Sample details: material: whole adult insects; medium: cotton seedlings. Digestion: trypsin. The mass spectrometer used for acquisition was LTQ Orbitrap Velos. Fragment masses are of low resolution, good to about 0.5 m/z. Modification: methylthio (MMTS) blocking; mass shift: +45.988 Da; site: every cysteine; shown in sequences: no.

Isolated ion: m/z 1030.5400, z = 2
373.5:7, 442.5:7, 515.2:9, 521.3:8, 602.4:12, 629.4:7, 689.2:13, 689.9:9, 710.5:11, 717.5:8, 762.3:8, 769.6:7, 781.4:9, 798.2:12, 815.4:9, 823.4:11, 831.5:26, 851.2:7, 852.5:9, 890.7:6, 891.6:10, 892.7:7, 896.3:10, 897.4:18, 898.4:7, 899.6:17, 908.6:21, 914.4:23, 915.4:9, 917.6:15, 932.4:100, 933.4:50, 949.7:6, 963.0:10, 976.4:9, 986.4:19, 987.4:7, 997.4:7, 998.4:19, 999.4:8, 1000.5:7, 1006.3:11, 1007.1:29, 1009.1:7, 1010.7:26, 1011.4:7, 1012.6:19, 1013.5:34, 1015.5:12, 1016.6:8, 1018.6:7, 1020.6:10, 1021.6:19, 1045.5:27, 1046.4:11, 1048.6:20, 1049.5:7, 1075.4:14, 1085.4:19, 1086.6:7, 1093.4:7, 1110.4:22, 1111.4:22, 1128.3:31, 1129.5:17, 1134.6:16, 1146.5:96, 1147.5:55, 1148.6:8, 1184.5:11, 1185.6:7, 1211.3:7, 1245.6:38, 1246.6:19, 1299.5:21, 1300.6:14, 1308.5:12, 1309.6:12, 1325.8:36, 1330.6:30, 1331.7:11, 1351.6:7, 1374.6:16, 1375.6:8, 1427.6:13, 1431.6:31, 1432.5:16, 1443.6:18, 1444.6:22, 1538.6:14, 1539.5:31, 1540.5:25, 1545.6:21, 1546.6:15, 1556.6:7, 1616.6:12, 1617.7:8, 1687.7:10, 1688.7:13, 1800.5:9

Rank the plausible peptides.
MIQAANGEVTITNDGATILK, confident, 99%

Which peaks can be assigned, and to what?
515.2 = b5; 602.4 = y6; 629.4 = b6; 717.5 = y7; 798.2 = b8-17; 815.4 = b8; 831.5 = y8; 896.3 = b9-18; 897.4 = b9-17; 898.4 = b9-17 13C; 908.6 = y18(2+); 914.4 = b9; 915.4 = b9 13C; 932.4 = y9; 933.4 = y9 13C; 997.4 = b10-18; 998.4 = b10-17; 999.4 = b10-17 13C; 1015.5 = b10; 1016.6 = b10 13C; 1021.6 = precursor-18(2+); 1045.5 = y10; 1046.4 = y10 13C; 1110.4 = b11-18; 1128.3 = b11; 1129.5 = b11 13C; 1146.5 = y11; 1147.5 = y11 13C; 1211.3 = b12-18; 1245.6 = y12; 1246.6 = y12 13C; 1374.6 = y13; 1375.6 = y13 13C; 1431.6 = y14; 1432.5 = y14 13C; 1545.6 = y15; 1546.6 = y15 13C; 1616.6 = y16; 1617.7 = y16 13C; 1687.7 = b17 or y17

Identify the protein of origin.
T-complex protein 1 subunit delta (BEMITA_LOCUS3032, A0A9P0A418), residues 54 to 73.

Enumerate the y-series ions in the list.
y6, y7, y8, y9, y10, y11, y12, y13, y14, y15, y16 and y18.

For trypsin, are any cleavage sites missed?
None were missed.

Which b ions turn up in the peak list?
b5, b6, b8, b9, b10 and b11.